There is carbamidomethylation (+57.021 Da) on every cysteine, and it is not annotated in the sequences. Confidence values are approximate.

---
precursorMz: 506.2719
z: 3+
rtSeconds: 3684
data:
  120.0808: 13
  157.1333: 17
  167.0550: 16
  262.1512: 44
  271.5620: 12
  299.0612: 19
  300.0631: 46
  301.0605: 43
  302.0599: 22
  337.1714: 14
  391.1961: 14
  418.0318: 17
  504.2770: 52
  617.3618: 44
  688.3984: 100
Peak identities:
262.1512 → y(2)
391.1961 → y(3)
504.2770 → y(4)
617.3618 → y(5)
688.3984 → y(6)
Assignment: GNTSENLIALLESR
Confidence in the match: probable
Lower-ranked matches: nothing close
Modified residues: none
Molecular formula: C63H109N19O24
Intensity explained: 54%
Cleavages seen: 5 of 13
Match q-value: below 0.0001
Protein: Small ribosomal subunit protein uS4 (rpsD, B8H053)
Protein positions: 82-95
Stretches of unproven order: G1-I8, S13-R14

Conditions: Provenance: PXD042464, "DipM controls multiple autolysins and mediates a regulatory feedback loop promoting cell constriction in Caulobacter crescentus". Taxonomy: Caulobacter vibrioides. Conditions of this sample: strain: NA1000 derivative; material: cells; extract: anti-FLAG co-immunoprecipitation after formaldehyde crosslinking. The proteins had been digested by trypsin. Instrument used: Q Exactive Plus. Fragmentation used: HCD.